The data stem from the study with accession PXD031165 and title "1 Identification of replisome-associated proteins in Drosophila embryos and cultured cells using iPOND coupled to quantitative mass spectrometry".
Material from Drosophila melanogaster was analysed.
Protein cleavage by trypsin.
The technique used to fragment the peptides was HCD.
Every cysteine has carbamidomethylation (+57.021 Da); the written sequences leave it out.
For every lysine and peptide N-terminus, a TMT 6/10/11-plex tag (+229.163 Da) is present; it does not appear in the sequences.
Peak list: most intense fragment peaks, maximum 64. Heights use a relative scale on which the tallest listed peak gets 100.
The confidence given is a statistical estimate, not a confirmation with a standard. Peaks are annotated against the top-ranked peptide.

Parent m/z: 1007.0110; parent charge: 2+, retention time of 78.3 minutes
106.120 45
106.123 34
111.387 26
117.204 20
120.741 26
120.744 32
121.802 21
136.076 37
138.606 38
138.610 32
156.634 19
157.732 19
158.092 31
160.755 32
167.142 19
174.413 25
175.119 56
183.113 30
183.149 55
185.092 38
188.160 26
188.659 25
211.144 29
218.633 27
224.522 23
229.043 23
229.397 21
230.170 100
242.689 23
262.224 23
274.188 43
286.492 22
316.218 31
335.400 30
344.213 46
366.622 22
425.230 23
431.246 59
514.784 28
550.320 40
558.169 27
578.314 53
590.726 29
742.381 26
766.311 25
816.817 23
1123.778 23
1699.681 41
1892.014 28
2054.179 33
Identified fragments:
mz,ion
175.119,y1 +R
274.188,y2 +V
344.213,b1 +N
431.246,b2 +S
578.314,b3 +F
158.092,y1-NH3
316.218,a1
550.320,a3
136.076,immonium Y
230.170,intact tag
Match: NSFYLSNEESPLEVR
How sure: strong, 90%
Modified residues: only the fixed ones | Formula: C86[13C]4H138N21[15N]O30 | Calculated mass: 2012.0054 Da | Mass error: +1.0 ppm | Backbone bonds with an ion: 5 of 14 | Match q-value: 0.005 | Taxon: Drosophila melanogaster | Order not shown by the fragments: Y4-E13